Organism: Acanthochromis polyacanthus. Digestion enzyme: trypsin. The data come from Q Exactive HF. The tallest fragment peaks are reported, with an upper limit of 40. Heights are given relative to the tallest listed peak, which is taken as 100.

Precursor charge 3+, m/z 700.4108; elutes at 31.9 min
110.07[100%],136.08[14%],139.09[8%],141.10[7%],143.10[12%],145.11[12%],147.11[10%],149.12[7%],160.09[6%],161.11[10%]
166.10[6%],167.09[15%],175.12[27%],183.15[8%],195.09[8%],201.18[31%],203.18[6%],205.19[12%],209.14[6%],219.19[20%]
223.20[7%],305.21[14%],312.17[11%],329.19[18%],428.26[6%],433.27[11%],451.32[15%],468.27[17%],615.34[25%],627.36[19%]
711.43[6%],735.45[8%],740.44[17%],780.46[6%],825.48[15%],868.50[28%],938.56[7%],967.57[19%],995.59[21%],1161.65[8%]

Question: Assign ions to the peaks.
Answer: {"175.12": "y1", "329.19": "y3", "428.26": "y4", "627.36": "y6", "740.44": "y7", "868.50": "y8", "967.57": "y9", "1161.65": "y11", "468.27": "b1", "615.34": "b2", "825.48": "b4", "938.56": "b5", "995.59": "b6", "312.17": "y3-NH3", "167.09": "int. GH-CO", "195.09": "int. GH", "110.07": "immonium H", "136.08": "immonium Y", "305.21": "whole tag"}

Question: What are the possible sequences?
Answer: [+304.2054]-YFPLIGHVQIAQVPGR, probability 90%